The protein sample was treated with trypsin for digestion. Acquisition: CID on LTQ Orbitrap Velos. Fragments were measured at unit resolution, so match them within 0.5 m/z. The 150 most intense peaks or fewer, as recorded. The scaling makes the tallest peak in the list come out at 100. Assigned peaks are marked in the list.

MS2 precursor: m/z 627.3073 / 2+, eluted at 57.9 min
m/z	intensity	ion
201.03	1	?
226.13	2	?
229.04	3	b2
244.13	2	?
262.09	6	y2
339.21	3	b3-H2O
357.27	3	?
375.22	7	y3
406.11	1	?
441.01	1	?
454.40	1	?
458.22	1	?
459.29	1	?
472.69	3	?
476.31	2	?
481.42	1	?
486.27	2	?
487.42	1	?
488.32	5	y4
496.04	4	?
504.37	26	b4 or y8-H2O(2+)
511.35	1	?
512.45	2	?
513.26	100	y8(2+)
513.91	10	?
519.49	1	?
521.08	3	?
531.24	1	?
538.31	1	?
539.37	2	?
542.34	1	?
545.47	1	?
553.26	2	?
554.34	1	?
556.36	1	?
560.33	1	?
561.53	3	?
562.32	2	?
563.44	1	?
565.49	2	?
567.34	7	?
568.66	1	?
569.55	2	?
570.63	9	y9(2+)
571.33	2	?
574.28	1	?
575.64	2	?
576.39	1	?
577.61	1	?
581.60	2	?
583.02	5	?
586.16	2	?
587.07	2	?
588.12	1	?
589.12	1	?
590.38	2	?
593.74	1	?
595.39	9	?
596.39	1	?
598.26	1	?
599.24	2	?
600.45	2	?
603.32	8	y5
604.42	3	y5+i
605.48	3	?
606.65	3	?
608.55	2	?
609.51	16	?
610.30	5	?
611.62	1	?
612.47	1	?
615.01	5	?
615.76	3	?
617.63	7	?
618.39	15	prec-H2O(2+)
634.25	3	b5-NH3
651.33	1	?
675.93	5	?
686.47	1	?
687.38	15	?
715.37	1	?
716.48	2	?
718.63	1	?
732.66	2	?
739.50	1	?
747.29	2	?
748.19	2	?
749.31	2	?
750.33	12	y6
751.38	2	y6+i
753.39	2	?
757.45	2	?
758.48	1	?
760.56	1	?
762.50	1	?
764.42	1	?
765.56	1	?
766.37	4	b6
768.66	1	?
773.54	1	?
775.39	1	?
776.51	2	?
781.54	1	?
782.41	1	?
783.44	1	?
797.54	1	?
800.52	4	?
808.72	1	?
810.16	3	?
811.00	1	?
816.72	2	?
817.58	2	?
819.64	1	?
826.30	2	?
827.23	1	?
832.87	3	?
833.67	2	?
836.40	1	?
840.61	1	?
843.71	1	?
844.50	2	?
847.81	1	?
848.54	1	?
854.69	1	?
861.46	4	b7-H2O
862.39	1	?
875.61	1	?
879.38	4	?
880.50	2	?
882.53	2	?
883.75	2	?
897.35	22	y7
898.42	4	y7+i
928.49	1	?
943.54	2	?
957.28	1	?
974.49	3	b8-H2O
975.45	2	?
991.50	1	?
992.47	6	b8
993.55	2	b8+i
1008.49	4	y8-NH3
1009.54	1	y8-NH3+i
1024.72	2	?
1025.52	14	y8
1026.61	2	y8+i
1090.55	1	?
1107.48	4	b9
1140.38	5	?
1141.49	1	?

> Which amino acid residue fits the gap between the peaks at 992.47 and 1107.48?
Gap of 115.01 observed, consistent with residue mass 115.03 for aspartate (D).

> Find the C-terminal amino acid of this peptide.
Lysine [K].

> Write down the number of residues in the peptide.
Length: 10 residues.

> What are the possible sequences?
LDQFM(+15.99)DLIDK
Match probability: 99%
Runners-up: none

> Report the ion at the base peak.
m/z 513.26, ion y8(2+), the last 8 residues (QFMDLIDK), charge 2+.